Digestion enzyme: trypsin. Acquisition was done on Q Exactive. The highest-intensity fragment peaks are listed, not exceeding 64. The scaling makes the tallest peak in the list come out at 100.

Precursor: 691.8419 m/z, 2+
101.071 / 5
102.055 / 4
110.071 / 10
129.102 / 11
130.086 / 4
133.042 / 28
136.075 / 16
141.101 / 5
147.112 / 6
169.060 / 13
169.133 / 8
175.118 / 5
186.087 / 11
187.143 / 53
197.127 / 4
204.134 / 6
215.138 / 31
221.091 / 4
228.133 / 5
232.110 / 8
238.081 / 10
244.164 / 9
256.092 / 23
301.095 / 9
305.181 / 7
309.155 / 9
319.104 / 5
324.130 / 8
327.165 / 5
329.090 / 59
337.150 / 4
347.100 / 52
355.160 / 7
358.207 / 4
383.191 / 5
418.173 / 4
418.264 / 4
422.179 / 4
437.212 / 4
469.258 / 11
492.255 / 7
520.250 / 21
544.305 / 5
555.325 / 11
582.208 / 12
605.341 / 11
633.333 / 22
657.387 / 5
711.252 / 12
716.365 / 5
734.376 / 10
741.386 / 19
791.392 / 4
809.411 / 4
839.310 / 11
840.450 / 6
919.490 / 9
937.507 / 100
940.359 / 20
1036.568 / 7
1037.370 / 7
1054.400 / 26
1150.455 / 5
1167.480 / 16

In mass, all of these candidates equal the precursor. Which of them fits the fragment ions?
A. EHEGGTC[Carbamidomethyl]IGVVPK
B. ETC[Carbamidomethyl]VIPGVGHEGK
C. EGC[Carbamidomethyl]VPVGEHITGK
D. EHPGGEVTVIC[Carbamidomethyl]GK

C fits best.

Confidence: 0.99
Fragment matches: 937.51 = y9 | 329.09 = b3-H2O | 347.10 = b3 | 133.04 = immonium C(cam) | 633.33 = int. PVGEHI | 520.25 = int. PVGEH | 741.39 = y7 | 169.06 = b2-H2O | 555.33 = y5 | 469.26 = y9^2 | 129.10 = y1-H2O | 110.07 = immonium H | 919.49 = y9-H2O | 169.13 = int. VP-CO | 324.13 = int. GEH | 305.18 = y3 | 1036.57 = y10 | 147.11 = y1 | 840.45 = y8 | 204.13 = y2 | 319.10 = a3 | 383.19 = int. PVGE | 418.26 = y4 | 197.13 = int. VP | 130.09 = y1-NH3 | 437.21 = int. GEHI | 102.06 = a1
Probably mixed in: TLLNTQEC[Carbamidomethyl]C[Carbamidomethyl]SR (2+), giving 175.12 = y1 | 215.14 = b2 | 422.18 = y3 | 582.21 = y4 | 711.25 = y5 | 839.31 = y6 | 940.36 = y7 | 1054.40 = y8 | 1167.48 = y9